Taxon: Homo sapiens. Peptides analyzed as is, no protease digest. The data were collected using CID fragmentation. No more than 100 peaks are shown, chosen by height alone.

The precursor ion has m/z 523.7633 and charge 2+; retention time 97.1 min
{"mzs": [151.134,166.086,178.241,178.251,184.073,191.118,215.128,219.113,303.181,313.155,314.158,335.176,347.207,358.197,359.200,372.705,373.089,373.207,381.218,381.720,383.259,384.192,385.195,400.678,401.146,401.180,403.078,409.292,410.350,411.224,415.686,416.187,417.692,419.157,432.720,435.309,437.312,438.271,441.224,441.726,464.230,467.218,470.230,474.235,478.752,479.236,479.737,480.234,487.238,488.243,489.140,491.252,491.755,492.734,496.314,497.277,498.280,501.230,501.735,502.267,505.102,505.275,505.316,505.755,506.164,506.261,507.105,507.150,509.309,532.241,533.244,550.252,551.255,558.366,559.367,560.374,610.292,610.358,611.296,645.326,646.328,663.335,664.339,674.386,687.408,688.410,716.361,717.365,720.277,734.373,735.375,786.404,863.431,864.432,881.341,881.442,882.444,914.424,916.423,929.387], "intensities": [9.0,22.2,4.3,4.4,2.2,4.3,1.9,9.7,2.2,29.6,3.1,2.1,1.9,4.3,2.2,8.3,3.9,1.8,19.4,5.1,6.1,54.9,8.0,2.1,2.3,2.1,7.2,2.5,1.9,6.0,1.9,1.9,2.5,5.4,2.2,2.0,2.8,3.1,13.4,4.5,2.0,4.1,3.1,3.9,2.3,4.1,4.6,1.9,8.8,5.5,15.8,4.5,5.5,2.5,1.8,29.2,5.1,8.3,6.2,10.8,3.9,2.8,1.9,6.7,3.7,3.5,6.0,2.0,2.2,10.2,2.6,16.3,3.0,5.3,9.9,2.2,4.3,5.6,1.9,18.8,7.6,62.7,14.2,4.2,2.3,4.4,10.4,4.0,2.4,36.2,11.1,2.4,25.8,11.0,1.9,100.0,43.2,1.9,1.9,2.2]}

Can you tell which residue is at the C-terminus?
Residue: phenylalanine (F).

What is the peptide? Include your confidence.
EYGSIIAFF
How sure: 99%

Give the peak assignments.
- y1, 166.09
- y2, 313.16
- y3, 384.19
- y4, 497.28
- y5, 610.36
- b5, 550.25
- b6, 663.34
- b7, 734.37
- b8, 881.44
- b4-H2O, 419.16
- b5-H2O, 532.24
- b6-H2O, 645.33
- b7-H2O, 716.36
- b8-H2O, 863.43
- AF-CO internal, 191.12
- AF internal, 219.11
- y2 isotope, 314.16
- y3 isotope, 385.20
- y4 isotope, 498.28
- b5-H2O isotope, 533.24
- b5 isotope, 551.26
- b6-H2O isotope, 646.33
- b6 isotope, 664.34
- b7-H2O isotope, 717.37
- b7 isotope, 735.38
- b8-H2O isotope, 864.43
- b8 isotope, 882.44

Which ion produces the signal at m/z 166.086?
m/z: 166.086 | Ion: y1 | Description: the last residue (F), charge 1+

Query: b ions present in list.
b5, b6, b7 and b8.

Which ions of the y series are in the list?
y1, y2, y3, y4 and y5.